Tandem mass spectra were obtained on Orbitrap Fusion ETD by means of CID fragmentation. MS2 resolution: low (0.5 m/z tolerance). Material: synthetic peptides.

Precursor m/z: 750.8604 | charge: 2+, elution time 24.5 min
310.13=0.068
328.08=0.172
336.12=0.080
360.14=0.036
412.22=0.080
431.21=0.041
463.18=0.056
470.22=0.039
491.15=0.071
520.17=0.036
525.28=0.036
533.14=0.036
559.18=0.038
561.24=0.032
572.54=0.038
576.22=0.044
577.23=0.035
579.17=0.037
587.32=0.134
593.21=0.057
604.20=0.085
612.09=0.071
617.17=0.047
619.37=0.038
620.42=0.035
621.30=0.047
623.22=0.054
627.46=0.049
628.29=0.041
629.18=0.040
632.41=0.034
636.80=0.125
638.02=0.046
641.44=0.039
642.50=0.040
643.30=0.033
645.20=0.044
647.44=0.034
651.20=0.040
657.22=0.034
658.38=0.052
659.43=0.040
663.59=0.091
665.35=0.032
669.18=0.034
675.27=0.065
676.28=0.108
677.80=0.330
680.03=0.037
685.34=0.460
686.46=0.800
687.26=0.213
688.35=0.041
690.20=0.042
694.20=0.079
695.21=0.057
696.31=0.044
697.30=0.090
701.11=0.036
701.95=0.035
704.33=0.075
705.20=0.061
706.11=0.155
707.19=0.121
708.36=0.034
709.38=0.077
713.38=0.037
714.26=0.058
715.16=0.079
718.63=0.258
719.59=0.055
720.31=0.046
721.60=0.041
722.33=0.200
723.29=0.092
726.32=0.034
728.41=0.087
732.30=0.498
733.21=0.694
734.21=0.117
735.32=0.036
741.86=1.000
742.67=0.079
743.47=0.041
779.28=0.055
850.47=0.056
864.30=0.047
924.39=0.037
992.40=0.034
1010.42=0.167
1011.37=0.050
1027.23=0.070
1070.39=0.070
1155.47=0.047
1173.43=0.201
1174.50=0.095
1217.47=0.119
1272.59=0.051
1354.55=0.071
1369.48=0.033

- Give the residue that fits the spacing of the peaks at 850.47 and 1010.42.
  It works out to 159.95, which fits cysteine (C) with carbamidomethylation (residue mass 160.03).

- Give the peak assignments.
  b3-18 (310.13), b3 (328.08), y3 (431.21), a4 (463.18), b4 (491.15), y4 (559.18), y8^2 (587.32), a5 (623.22), y9^2 (636.80), b5 (651.20), b10^2 (677.80), y10^2 (685.34), y5-18 (704.33), y5 (722.33), y5 iso1 (723.29), precursor-18^2 (741.86), b6 (779.28), y6 (850.47), b7-18 (924.39), y7 (1010.42), y7 iso1 (1011.37), b8 (1070.39), y8 (1173.43), y8 iso1 (1174.50), b9 (1217.47), y9 (1272.59), b10 (1354.55)

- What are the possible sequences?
  - MPVYC[Carbamidomethyl]KYQFHK - 0.99

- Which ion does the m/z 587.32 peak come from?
  The peak at m/z 587.32 is assigned to y8^2, which represents the last 8 residues (YCKYQFHK), charge 2+.

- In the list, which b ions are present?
  b3, b4, b5, b6, b8, b9 and b10.

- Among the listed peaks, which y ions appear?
  y3, y4, y5, y6, y7, y8, y9 and y10.

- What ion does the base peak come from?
  The peak at m/z 741.86 is the ion precursor-18^2, which here means the whole peptide after loss of water.